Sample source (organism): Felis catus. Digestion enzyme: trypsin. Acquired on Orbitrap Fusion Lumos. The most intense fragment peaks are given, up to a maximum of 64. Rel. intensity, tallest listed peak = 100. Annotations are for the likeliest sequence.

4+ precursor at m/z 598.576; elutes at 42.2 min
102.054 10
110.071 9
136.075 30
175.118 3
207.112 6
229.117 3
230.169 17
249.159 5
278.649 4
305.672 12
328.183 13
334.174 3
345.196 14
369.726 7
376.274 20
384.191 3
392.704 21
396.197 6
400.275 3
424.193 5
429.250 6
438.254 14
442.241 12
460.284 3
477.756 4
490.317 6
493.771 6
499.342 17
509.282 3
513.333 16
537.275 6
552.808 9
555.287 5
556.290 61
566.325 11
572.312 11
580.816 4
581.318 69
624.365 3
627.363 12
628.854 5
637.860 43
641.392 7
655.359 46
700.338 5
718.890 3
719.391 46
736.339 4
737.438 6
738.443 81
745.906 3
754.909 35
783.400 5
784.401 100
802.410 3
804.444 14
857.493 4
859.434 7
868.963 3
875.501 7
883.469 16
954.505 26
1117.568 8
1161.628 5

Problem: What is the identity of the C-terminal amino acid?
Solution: Lysine, K.

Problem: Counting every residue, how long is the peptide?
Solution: 17 amino acid residues.

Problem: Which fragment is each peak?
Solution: 376.274 is y1+ +K(tmt) | 513.333 is y2+ +H | 641.392 is y3+ +Q | 738.443 is y4+ +P | 369.726 is y4++ | 875.501 is y5+ +H | 438.254 is y5++ | 552.808 is y7++ +TQ | 1161.628 is y8+ +G | 581.318 is y8++ | 637.860 is y9++ +I | 719.391 is y10++ +Y | 754.909 is y11++ +A | 804.444 is y12++ +V | 868.963 is y13++ +E | 345.196 is b1+ +(tmt)-D | 556.290 is b3+ +PN | 655.359 is b4+ +V | 784.401 is b5+ +E | 883.469 is b6+ +V | 954.505 is b7+ +A | 1117.568 is b8+ +Y | 624.365 is y3-NH3+ | 493.771 is y6-NH3++ | 572.312 is y8-H2O++ | 628.854 is y9-H2O++ | 745.906 is y11-H2O++ | 627.363 is a4+ | 229.117 is int. VE | 328.183 is int. VEV | 334.174 is int. VAY | 424.193 is int. GTQH | 102.054 is imm E | 110.071 is imm H | 136.075 is imm Y | 230.169 is tag ion

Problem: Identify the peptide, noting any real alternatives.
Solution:
- (tmt)-DPNVEVAYIGTQHPQHK(tmt)	99%

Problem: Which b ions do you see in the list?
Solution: b1, b3, b4, b5, b6, b7 and b8.